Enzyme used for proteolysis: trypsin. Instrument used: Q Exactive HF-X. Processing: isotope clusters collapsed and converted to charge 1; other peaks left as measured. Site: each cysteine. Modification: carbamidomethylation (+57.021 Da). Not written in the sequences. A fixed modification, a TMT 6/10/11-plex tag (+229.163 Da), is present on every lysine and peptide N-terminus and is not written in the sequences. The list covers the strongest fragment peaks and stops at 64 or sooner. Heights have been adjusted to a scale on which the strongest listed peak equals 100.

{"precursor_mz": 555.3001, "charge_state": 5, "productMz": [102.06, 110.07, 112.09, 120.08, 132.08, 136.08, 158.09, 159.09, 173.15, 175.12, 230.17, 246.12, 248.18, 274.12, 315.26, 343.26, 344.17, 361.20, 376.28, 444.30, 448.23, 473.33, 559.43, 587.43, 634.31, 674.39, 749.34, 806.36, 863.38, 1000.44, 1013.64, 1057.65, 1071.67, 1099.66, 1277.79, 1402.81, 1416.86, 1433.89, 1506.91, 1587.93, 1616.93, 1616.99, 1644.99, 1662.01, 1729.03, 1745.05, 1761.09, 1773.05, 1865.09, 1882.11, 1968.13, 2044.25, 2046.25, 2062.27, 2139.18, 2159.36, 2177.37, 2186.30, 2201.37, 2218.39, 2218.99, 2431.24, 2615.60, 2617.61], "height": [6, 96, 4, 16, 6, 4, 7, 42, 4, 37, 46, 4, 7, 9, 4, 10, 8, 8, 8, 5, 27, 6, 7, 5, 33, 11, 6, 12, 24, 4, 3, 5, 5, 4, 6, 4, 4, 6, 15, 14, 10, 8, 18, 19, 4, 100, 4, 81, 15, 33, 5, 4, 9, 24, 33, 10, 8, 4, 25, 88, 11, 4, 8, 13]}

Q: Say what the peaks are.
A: 175.12 [y1 +R], 361.20 [y2 +W], 448.23 [y3 +S], 634.31 [y4 +W], 749.34 [y5 +D], 806.36 [y6 +G], 863.38 [y7 +G], 1000.44 [y8 +H], 343.26 [b1 +L], 444.30 [b2 +T], 674.39 [b4 +TE], 1277.79 [b7 +FVK], 1433.89 [b8 +R], 1644.99 [b11 +PGG], 1773.05 [b12 +Q], 2139.18 [b16], 158.09 [y1-NH3], 344.17 [y2-NH3], 1416.86 [b8-NH3], 315.26 [a1], 1616.99 [a11], 1745.05 [a12], 246.12 [int(WS-CO)], 274.12 [int(WS)], 102.06 [immonium E], 110.07 [immonium H], 112.09 [immonium R-NH3], 120.08 [immonium F], 159.09 [immonium W], 230.17 [intact tag]

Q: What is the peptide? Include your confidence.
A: LTTEFVKRPGGQHGGDWSWR
Assignment confidence: 99%

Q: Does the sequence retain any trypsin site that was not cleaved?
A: 1, C-terminal to K7.